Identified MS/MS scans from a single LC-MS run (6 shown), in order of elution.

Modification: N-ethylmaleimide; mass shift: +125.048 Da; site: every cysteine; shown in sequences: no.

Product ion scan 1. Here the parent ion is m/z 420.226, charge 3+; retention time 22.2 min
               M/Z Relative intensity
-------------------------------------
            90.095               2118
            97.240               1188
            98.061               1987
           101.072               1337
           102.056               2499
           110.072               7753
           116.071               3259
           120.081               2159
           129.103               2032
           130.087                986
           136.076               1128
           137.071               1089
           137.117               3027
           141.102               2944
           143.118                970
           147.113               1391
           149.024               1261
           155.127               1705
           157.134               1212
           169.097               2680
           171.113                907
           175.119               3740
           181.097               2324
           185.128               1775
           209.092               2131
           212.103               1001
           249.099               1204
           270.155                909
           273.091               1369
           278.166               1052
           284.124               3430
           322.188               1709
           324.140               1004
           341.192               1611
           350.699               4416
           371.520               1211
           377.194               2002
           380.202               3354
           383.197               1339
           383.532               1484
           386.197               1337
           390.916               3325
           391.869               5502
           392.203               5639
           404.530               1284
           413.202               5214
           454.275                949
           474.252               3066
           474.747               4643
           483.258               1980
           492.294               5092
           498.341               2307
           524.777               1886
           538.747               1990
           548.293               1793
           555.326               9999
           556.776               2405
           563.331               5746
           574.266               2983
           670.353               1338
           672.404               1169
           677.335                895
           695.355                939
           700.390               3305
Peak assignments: imm(Q) 101.072 | imm(E) 102.056 | y1-H2O 137.117 | y1 155.127 | y2 270.155 | y3 341.192 | b4 380.202 | y7-NH3++ 383.197 | y4 454.275 | b6 548.293 | b7 677.335
Assignment: K(+8)GDAPAEQIADK(+8) - good, 85%
Molecular formula: C40[13C]12H87N11[15N]4O20; Protein: GTPase-GDP dissociation stimulator vimar (vimar, A1Z6S7)

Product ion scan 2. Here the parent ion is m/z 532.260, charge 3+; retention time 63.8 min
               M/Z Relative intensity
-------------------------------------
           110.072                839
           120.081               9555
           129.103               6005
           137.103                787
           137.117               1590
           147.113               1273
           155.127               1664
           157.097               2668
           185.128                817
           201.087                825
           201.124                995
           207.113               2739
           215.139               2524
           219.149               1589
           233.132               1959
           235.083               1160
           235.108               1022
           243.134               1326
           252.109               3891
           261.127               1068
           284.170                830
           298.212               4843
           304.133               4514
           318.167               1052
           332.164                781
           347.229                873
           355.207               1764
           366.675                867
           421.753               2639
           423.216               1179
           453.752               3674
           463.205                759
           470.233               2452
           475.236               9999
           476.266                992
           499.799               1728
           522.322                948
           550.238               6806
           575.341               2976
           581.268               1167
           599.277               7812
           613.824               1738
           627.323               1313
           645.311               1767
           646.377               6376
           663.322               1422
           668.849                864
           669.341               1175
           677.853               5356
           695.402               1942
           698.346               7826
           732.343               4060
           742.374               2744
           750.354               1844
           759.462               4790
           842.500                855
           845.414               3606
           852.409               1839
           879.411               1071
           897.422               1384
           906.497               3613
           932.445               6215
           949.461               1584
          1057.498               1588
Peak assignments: imm(H) 110.072 | imm(F) 120.081 | y1-H2O 137.117 | y1 155.127 | internal-AE 201.087 | internal-SL 201.124 | internal-SF-CO 207.113 | b2-NH3 235.083 | internal-SF 235.108 | b2 252.109 | y2 284.170 | b6++ 332.164 | y3 355.207 | b7-H2O++ 366.675 | b4 463.205 | y4 470.233 | b5 550.238 | y5-H2O 581.268 | y5 599.277 | b6-H2O 645.311 | b6 663.322 | y6 698.346 | b7-H2O 732.343 | b7 750.354 | y7 845.414 | b8-H2O 879.411 | b8 897.422 | y8 932.445
Assignment: NHPNSLSFVEDAEK(+8) - firm, 99%
Molecular formula: C62[13C]6H103N17[15N]2O25; Protein: Apoptosis inhibitor 5 homolog (cass, Q9V431)

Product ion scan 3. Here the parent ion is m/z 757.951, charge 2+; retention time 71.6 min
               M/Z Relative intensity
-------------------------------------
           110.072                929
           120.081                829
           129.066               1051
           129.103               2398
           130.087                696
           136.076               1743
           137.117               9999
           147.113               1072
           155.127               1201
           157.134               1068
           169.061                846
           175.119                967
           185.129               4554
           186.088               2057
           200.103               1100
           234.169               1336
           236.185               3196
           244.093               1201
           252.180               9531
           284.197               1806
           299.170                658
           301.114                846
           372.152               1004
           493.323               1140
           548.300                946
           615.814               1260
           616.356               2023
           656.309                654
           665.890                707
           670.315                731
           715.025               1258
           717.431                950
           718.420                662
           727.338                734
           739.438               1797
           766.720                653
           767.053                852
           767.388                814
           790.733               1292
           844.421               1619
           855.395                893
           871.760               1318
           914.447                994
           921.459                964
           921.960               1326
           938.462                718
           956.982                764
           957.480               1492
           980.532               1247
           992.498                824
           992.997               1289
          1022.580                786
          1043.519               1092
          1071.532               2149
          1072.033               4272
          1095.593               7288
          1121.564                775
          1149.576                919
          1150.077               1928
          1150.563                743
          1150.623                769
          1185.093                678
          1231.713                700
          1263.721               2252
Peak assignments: imm(Y) 136.076 | y1-H2O 137.117 | y1 155.127 | a2 157.134 | b2 185.129 | y2-H2O 234.169 | y2 252.180 | b3 284.197 | y4 493.323 | y9++ 548.300 | y10++ 616.356 | y11++ 665.890 | y8-H2O 980.532 | b9 1022.580 | y9 1095.593 | y10 1231.713 | b11 1263.721
Assignment: ALVK(+8)PQYVDQIPK(+8) - firm, 99%
Molecular formula: C58[13C]12H115N13[15N]4O19; Protein: Protein Pixie (pix, Q9VSS1)

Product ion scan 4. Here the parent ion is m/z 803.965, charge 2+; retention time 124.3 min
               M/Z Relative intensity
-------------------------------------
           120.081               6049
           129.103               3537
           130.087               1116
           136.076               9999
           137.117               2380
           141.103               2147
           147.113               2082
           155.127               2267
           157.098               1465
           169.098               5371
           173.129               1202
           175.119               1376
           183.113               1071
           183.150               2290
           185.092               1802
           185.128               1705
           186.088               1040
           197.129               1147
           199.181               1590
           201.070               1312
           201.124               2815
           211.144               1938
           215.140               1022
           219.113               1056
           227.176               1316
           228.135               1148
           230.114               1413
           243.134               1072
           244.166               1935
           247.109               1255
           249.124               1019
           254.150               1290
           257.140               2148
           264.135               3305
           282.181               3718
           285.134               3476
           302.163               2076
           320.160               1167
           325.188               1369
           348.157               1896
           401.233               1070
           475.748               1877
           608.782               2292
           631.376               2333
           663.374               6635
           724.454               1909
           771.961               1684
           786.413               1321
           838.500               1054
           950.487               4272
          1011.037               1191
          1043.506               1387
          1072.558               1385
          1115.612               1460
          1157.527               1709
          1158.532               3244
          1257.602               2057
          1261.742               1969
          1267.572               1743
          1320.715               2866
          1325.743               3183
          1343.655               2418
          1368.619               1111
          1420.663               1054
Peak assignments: imm(Y) 136.076 | y1-H2O 137.117 | a2 141.103 | y1 155.127 | b2 169.098 | b3 282.181 | y2-NH3 285.134 | y2 302.163 | internal-PLN 325.188 | y3 401.233 | y11-CH4SO++ 631.376 | y11++ 663.374 | y6 724.454 | p-CH4SO++ 771.961 | y7 838.500 | y9 1115.612 | y11-CH4SO 1261.742 | y11 1325.743
Assignment: APLPLNYNPLLVM(ox)K(+8) - firm, 99%
Molecular formula: C69[13C]6H123N15[15N]2O19S; Protein: SD01848p (CPT2, Q8MQY1)

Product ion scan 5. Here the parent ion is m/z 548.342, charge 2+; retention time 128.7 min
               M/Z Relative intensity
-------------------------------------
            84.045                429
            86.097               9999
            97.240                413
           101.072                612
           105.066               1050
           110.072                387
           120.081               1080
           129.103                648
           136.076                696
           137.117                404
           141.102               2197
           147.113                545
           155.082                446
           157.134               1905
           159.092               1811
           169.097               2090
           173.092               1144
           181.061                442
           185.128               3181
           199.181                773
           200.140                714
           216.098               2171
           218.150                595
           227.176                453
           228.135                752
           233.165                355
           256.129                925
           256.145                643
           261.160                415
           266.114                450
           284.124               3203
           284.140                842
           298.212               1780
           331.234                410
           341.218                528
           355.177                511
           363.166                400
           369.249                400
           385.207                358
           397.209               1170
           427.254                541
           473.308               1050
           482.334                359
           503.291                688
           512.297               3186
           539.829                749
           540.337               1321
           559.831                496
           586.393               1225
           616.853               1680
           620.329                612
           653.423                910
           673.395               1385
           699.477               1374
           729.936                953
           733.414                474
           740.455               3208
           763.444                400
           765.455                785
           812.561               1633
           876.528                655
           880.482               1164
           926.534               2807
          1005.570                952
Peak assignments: imm(E-H2O) 84.045 | imm(L/I) 86.097 | imm(Q) 101.072 | y1-H2O 129.103 | y1 147.113 | y2-H2O 200.140 | y2 218.150 | a2 256.129 | b2-H2O 266.114 | b2 284.124 | internal-LIA 298.212 | y3 331.234 | internal-LIAA 369.249 | b3 397.209 | y5 473.308 | p-NH3++ 539.829 | y6 586.393 | y7 699.477 | b7 765.455 | y8 812.561
Assignment: (+26)-EQLLIAAIAK - good, 90%
Protein: T-complex protein 1 subunit eta (CCT7, Q9VHL2)

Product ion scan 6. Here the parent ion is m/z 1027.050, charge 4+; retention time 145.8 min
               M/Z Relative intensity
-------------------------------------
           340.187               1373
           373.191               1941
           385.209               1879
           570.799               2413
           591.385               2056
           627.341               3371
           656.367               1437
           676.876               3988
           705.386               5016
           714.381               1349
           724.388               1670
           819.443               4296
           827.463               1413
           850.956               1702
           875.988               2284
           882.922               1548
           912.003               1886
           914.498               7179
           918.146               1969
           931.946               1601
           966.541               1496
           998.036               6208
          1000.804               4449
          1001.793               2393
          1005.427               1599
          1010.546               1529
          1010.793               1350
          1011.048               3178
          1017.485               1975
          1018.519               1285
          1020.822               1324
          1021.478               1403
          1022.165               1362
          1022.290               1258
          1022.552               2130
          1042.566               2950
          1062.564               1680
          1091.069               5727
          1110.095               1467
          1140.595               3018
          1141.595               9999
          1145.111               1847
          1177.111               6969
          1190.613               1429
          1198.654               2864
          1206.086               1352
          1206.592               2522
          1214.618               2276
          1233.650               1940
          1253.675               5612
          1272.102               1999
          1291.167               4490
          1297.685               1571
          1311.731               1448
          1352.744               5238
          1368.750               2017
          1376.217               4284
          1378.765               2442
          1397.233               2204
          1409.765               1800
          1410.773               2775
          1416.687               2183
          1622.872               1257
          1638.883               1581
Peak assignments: internal-PEL 340.187 | internal-PM(ox)K 373.191 | internal-VGLD 385.209 | b10++ 570.799 | b11++ 627.341 | y11++ 656.367 | b12++ 676.876 | b13++ 705.386 | b6 714.381 | b15++ 819.443 | b7 827.463 | b16++ 875.988 | b8 914.498 | y17++ 998.036 | p-CH4SO++++ 1010.546 | p-CH4SO++++ M+1 1010.793 | p-CH4SO++++ M+2 1011.048 | p-NH3++++ 1022.290 | y8 1042.566 | y18++ 1062.564 | y19++ 1091.069 | b10 1140.595 | y20++ 1141.595 | b22++ 1177.111 | y10 1198.654 | y22++ 1233.650 | b11 1253.675 | y23++ 1291.167 | y11 1311.731 | b12 1352.744 | y25++ 1376.217 | b13 1409.765 | b13 M+1 1410.773 | y14 1622.872
Assignment: LTVEDRLSPELVGLDLATGEPM(ox)KPVDLGVYDNYIVKK isolated at M+2 - firm, 98%
Molecular formula: C184H300N44O59S; Protein: Chaperonin containing TCP1 subunit 6 (CCT6, Q9VXQ5)

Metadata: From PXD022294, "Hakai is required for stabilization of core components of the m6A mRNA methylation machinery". The sample analysed here came from Drosophila melanogaster. Experimental condition: strain: S2R+; material: cells; silac mix: Hakai knockdown (heavy) vs lacZ control knockdown (light), forward. Protease for the digest: trypsin. Instrument: Q Exactive Plus (fragmentation by HCD).